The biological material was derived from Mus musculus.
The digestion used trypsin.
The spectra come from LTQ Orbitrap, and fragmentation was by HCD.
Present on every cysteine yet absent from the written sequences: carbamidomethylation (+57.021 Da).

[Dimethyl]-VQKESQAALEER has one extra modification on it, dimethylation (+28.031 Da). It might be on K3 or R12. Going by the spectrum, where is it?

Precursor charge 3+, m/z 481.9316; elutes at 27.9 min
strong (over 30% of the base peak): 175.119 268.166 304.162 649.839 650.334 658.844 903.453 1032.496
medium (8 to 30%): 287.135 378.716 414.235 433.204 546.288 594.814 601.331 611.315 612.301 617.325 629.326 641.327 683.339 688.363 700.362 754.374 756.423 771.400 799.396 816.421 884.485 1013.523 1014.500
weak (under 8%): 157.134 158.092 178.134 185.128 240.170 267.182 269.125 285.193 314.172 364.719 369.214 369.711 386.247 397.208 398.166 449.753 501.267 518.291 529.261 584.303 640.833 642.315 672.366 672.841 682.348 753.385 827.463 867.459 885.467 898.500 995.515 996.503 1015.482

Localized to K3: [Dimethyl]-VQK[Dimethyl]ESQAALEER. The signal assigned to y1 at 175.119, y2 at 304.162 and y9 at 1032.496 is compatible with K3 and not with R12.

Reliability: 90%
Fragment matches: y1 = 175.119, y2 = 304.162, y3 = 433.204, y4 = 546.288, y5 = 617.325, y6 = 688.363, y7 = 816.421, y8 = 903.453, y9 = 1032.496, y10²⁺ = 594.814, y11²⁺ = 658.844, b6 = 756.423, b6²⁺ = 378.716, b7 = 827.463, b7²⁺ = 414.235, b8 = 898.500, b8²⁺ = 449.753, y1-NH3 = 158.092, y2-NH3 = 287.135, y4-NH3 = 529.261, y7-NH3 = 799.396, y11-H2O²⁺ = 649.839, y11-NH3²⁺ = 650.334, b6-H2O²⁺ = 369.711, internal AL-CO = 157.134, internal AL = 185.128, internal QK[Dimethyl] = 285.193, internal ALE = 314.172, internal QK[Dimethyl]ES = 501.267